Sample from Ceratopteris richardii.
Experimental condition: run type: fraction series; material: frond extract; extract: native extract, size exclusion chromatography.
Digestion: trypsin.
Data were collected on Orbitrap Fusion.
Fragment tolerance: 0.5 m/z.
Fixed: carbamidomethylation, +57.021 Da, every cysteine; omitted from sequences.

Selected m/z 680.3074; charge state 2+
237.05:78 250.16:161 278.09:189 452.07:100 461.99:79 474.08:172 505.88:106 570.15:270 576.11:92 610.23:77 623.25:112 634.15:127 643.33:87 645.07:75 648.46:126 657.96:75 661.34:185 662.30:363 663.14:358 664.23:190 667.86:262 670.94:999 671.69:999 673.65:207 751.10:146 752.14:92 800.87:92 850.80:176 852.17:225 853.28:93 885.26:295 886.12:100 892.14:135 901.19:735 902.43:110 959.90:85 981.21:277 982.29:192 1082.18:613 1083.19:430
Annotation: y7 751.10; y8 +T 852.17; y9 +E 981.21; y10 +T 1082.18; y11 2+ +Y 623.25; b2 +NY 278.09; p-H2O 2+ 670.94; y7 iso1 752.14; y8 iso1 853.28; y9 iso1 982.29; y10 iso1 1083.19
Best candidate: NYTETSGMETVK - very high, 99%
Chemical formula: C56H90N14O23S
Calculated mass: 1358.6024 Da
Explained intensity: 36%
Bond coverage: 5 of 11
Protein: Proteasome subunit alpha type (KP509_01G018100, A0A8T2VEI1)
Position in protein: 177-188
Species: Ceratopteris richardii
Observed mass: 1358.600 Da